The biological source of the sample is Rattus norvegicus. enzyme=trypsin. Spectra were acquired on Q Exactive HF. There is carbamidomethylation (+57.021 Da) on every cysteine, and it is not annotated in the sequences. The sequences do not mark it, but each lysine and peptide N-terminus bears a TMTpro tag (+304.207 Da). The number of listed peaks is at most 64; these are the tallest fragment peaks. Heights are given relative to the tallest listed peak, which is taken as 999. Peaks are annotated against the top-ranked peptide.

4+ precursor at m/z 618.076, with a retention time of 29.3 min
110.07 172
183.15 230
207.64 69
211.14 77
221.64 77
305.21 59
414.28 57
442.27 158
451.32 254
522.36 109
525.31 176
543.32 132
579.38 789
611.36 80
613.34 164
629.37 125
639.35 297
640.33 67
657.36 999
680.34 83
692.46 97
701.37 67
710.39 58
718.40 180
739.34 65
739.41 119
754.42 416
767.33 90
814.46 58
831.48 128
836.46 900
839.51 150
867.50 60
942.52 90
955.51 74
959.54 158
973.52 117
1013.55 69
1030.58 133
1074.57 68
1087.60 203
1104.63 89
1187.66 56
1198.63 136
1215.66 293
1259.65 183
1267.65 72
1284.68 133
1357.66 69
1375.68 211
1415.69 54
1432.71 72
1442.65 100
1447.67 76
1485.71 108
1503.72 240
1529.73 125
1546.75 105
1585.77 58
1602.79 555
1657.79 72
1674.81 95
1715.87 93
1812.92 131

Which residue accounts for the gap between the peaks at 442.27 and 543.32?
Taking the difference yields 101.05, in agreement with threonine (T), residue mass 101.05.

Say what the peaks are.
y1	451.32
y2	579.38
y3	739.41
y4	836.46
y5	973.52
y6	1074.57
y8	1259.65
y10	1503.72
y11	1602.79
y12	1715.87
y13	1812.92
b1	442.27
b1(2+)	221.64
b2	543.32
b3	657.36
b4	754.42
b5	867.50
b9	1267.65
y10-H2O	1485.71
y11-NH3	1585.77
b2-H2O	525.31
b3-H2O	639.35
b3-NH3	640.33
a1	414.28
a3	629.37
a5	839.51
int PI-CO	183.15
int PI	211.14
H immonium	110.07
tag ion	305.21

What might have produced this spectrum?
HTNPIVEN(deam)GQTHPCQK (0.98)

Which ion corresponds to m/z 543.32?
m/z 543.32 is identified as b2, representing the first 2 residues (HT), charge 1+.